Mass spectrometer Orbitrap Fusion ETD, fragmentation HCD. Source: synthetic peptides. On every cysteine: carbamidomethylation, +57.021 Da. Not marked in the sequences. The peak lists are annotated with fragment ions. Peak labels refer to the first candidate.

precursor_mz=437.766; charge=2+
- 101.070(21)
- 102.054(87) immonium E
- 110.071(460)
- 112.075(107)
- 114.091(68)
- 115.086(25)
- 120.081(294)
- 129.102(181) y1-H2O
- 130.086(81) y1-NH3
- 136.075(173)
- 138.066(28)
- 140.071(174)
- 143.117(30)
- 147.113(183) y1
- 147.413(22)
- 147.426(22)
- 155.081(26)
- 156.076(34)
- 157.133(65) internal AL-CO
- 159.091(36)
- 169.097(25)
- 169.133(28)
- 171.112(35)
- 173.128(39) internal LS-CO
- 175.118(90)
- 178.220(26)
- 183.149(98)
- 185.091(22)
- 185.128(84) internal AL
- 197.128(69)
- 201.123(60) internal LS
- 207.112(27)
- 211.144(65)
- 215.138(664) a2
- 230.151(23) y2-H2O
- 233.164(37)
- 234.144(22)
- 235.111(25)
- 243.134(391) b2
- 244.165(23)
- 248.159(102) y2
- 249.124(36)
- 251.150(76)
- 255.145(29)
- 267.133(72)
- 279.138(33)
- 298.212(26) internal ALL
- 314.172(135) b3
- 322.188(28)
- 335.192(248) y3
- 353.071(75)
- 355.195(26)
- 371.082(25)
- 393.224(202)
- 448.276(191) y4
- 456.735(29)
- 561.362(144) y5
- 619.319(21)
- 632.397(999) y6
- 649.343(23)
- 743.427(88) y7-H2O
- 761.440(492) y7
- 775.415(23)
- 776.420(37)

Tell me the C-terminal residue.
The residue is lysine (K).

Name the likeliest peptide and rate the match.
LEALLSTK
How sure: firm
Competing matches: none in contention

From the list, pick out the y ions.
y1, y2, y3, y4, y5, y6 and y7.

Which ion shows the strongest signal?
The peak at m/z 632.397 is y6: the last 6 residues (ALLSTK), charge 1+.

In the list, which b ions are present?
b2 and b3.